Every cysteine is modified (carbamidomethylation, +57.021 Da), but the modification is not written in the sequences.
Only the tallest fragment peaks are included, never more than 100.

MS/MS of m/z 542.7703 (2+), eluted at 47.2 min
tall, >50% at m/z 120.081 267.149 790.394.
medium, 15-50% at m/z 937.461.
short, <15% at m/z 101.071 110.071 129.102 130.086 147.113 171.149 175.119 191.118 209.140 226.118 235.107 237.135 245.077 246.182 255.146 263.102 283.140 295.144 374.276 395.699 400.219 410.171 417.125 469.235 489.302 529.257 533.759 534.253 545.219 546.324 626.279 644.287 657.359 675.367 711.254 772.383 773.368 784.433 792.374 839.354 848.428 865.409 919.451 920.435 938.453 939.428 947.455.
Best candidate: FFDEGDKVK
Match probability: 99%
Molecular formula: C50H73N11O16
Precursor mass error: +2.2 ppm
Matched intensity: 88%
Cleavages seen: 8 of 8
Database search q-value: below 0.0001
Order taken from the database: none
Peak annotations: Imm-F at 120.08; y1-H2O at 129.10; y1-NH3 at 130.09; y1 at 147.11; internal FD-CO at 235.11; internal DE at 245.08; y2 at 246.18; internal FD at 263.10; a2 at 267.15; b2 at 295.14; y3 at 374.28; y7++ at 395.70; internal GDKV at 400.22; b3 at 410.17; internal DEGD at 417.13; y8++ at 469.24; y4 at 489.30; precursor-H2O++ at 533.76; precursor-NH3++ at 534.25; y5 at 546.32; y6-H2O at 657.36; y6 at 675.37; y7-H2O at 772.38; y7-NH3 at 773.37; y7 at 790.39; b7 at 839.35; y8-H2O at 919.45; y8-NH3 at 920.44; y8 at 937.46

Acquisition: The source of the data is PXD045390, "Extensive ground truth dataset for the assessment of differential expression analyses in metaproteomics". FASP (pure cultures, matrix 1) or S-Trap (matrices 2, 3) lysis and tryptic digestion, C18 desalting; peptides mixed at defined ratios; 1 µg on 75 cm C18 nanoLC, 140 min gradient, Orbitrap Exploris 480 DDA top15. The proteins were cleaved with trypsin. Run on Orbitrap Exploris 480, fragmented with HCD.